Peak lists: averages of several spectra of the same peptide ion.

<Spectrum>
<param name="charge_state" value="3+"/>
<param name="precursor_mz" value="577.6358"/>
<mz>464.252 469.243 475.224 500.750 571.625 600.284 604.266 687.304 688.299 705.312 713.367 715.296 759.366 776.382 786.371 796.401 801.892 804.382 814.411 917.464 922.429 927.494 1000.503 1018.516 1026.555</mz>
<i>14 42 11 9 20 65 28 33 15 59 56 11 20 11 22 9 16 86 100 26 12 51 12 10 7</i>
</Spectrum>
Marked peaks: 464.25 y9²⁺, 469.24 y5, 475.22 b4, 500.75 b9-H2O²⁺, 571.63 precursor-H2O³⁺, 600.28 y6, 604.27 b5, 687.30 b6-H2O, 688.30 b6-H2O+i, 705.31 b6, 713.37 y7, 776.38 a7, 786.37 b7-H2O, 796.40 y8-H2O, 801.89 y15²⁺, 804.38 b7, 814.41 y8, 917.46 b8, 927.49 y9, 1000.50 b9-H2O, 1018.52 b9, 1026.56 y10
First choice: KSC(cam)VETVLTLMHAGGK (confidence 99%)
Monoisotopic mass: 1729.8855 Da
Cleavages seen: 9 of 15
Stretches of unproven order: S2-V4, H12-K16

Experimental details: Organism(s): Zea mays. The data were collected using CID fragmentation.